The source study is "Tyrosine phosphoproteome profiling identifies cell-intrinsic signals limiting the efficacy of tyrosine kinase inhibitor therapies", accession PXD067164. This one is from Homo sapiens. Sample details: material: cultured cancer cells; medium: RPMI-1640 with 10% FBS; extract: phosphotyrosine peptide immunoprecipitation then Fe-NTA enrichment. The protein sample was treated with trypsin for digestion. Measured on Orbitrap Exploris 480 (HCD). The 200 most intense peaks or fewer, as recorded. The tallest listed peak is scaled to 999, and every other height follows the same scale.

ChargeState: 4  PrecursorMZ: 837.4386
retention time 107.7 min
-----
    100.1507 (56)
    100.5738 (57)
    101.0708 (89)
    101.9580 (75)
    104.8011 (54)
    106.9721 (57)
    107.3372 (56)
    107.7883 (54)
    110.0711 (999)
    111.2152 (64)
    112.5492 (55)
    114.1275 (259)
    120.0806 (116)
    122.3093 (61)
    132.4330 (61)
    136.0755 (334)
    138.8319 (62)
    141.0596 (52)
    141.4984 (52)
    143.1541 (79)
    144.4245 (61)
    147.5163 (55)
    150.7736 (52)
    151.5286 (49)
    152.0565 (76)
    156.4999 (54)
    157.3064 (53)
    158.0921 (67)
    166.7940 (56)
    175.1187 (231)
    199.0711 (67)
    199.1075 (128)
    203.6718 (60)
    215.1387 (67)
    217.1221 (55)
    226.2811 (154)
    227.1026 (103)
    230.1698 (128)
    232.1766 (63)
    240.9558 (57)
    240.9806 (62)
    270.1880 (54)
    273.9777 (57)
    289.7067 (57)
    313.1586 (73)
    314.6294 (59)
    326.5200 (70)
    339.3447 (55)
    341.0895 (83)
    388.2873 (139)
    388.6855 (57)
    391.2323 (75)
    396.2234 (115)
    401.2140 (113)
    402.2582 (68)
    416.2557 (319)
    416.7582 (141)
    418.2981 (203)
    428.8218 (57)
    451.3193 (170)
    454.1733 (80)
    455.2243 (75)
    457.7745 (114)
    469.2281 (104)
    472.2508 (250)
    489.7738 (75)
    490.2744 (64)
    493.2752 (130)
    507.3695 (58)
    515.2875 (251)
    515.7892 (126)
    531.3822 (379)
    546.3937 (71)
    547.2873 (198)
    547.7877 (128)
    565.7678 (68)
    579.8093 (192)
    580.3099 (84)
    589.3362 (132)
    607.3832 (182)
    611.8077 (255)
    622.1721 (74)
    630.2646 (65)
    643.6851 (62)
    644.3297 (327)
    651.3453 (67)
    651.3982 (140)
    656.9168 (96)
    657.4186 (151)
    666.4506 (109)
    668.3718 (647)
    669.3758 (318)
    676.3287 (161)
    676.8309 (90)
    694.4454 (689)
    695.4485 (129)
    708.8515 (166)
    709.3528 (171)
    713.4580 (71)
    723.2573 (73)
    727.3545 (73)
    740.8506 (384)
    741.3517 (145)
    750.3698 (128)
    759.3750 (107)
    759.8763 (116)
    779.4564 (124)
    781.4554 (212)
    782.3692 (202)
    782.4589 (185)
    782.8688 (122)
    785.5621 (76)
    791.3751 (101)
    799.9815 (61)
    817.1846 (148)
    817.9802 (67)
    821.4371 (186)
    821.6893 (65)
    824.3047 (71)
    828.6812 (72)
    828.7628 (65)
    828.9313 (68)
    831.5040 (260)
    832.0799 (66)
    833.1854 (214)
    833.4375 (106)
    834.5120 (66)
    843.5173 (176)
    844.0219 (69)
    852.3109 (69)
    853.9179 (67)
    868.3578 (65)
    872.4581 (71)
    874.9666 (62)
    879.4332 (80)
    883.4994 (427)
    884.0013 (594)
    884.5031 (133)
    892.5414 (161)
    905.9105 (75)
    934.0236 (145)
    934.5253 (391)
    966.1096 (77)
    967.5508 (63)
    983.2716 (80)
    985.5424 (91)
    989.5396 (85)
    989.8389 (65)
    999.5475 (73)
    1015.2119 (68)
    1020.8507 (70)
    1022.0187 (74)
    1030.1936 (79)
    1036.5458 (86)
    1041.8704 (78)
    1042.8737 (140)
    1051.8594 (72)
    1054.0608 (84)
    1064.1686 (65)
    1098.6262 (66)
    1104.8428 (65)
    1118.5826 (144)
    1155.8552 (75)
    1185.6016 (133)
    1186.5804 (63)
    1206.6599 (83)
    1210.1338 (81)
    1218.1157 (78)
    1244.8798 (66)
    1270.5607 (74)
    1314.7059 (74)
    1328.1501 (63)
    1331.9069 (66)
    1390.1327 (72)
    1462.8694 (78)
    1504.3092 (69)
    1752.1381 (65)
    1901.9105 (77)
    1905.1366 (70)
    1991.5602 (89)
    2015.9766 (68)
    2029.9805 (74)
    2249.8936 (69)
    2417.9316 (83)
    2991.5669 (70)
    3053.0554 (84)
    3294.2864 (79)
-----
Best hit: (tmtpro)-IIYHM(ox)DEEETPY(ph)LVK(tmtpro)LPVAPER
Confidence: 95%
Modified residues: a TMTpro tag on the N-terminus, oxidation on M5, phosphorylation on Y12 and a TMTpro tag on K15
Formula: C137[13C]14H239N30[15N]4O46PS
Error: +1.1 ppm
Matched intensity: 49%
Bonds covered: 18 of 21
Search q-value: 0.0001
Precursor neutral mass: 3345.725 Da
Order not fixed by the main ion series: P11-Y12, P17-V18, P20-E21
Peak labels:
110.0711	imm. H
694.4454	b3
668.3718	y6
884.0013	y12²⁺ isotope
883.4994	y12²⁺
740.8506	b9²⁺
531.3822	b2
136.0755	imm. Y
416.2557	b4²⁺
669.3758	y6 isotope
831.5040	b4
611.8077	b7²⁺
472.2508	y4
175.1187	y1
833.1854	precursor-NH3⁴⁺
781.4554	y7
418.2981	b1
782.3692	b10-H2O²⁺
547.2873	b6²⁺
821.4371	precursor-CH4SO⁴⁺
782.4589	y7 isotope
607.3832	y8²⁺
676.3287	b8²⁺
657.4186	y9²⁺ isotope
934.0236	y13²⁺
741.3517	b9²⁺ isotope
1118.5826	y16-H2O²⁺
416.7582	b4²⁺ isotope
884.5031	y12²⁺ 2nd isotope
589.3362	y12³⁺
695.4485	b3 isotope
199.1075	internal TP
547.7877	b6²⁺ isotope
782.8688	b10-H2O²⁺ isotope
401.2140	y3
666.4506	a3
833.4375	precursor-NH3⁴⁺ isotope
227.1026	internal PE
791.3751	b10²⁺
656.9168	y9²⁺
985.5424	internal PY(ph)LVK(tmtpro)
676.8309	b8²⁺ isotope
989.5396	y14-H2O²⁺
1054.0608	y15-H2O²⁺
341.0895	internal PY(ph)
454.1733	internal PY(ph)L
391.2323	y7²⁺
489.7738	b5²⁺
455.2243	y4-NH3
713.4580	y10²⁺
546.3937	internal K(tmtpro)L
158.0921	y1-NH3
651.3453	y6-NH3
1098.6262	internal PY(ph)LVK(tmtpro)L
821.6893	precursor-CH4SO⁴⁺ isotope
490.2744	b5²⁺ isotope